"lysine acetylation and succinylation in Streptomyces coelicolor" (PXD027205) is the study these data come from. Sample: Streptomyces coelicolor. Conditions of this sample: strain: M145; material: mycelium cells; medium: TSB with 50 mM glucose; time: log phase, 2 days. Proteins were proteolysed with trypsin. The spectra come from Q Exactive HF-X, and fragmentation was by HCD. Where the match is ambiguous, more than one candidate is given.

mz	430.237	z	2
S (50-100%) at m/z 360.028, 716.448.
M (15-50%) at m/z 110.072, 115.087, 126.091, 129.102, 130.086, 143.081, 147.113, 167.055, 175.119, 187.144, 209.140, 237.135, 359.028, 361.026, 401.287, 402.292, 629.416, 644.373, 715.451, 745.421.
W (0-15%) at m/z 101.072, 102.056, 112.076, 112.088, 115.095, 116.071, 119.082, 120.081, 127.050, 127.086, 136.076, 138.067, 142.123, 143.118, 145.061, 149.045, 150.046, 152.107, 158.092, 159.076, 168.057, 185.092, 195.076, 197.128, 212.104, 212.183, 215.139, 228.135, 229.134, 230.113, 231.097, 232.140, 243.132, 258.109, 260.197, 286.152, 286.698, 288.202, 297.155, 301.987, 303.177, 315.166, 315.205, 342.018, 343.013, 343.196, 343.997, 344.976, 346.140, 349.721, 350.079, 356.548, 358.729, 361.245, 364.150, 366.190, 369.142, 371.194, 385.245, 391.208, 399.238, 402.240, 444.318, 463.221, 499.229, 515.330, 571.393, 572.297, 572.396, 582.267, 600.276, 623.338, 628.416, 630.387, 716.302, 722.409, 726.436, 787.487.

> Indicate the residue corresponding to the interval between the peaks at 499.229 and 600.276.
Observed 101.047, residue mass 101.048, matched to threonine (T).

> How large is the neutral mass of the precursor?
Result 858.459 Da; calc: (m/z − 1.00728) × 2.

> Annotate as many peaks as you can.
147.113 y1 +K
260.197 y2 +I
361.245 y3 +T
623.338 y5 +FD
722.409 y6 +V
237.135 b2 +HV
499.229 b4 +FD
600.276 b5 +T
129.102 y1-H2O
130.086 y1-NH3
366.190 b3-H2O
582.267 b5-H2O
209.140 a2
110.072 immonium H
120.081 immonium F

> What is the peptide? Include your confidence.
HVFDTIK, 95%

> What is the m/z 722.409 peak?
m/z 722.409 is identified as y6, representing the last 6 residues (VFDTIK), charge 1+.